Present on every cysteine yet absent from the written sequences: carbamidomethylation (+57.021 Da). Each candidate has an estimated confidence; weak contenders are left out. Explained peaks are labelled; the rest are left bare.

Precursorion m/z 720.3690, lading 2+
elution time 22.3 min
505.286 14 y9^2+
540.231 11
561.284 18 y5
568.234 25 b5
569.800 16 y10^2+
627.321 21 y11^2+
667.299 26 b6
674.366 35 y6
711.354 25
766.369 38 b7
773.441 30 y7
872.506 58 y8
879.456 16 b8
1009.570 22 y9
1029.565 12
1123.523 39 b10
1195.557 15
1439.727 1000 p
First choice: SVDEHVVLEDAVK - 0.99
Mods: none | Elemental formula: C62H102N16O23 | Theoretical neutral mass: 1438.7304 Da | Mass error: -4.8 ppm | Matched intensity: 96% | Source protein: Thioredoxin domain-containing protein (PDIGIT_LOCUS996, A0A9W4XDR2) | Species: Periconia digitata | Residues the ladder does not order: S1-V2, E9-D10, A11-K13

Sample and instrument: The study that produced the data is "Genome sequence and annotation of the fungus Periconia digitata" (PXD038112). Species: Periconia digitata. Mycelium ground in liquid nitrogen, sequential Tris/NaCl/urea/guanidine extraction, reduction, alkylation, trypsin digestion, C18 cleanup; nanoUHPLC timsTOF Pro PASEF DDA, Aurora C18 column, 57 min gradient. The sample: strain: Y3 (CNCM I-4278); material: mycelium. The peptides result from digestion with trypsin. Run on timsTOF Pro.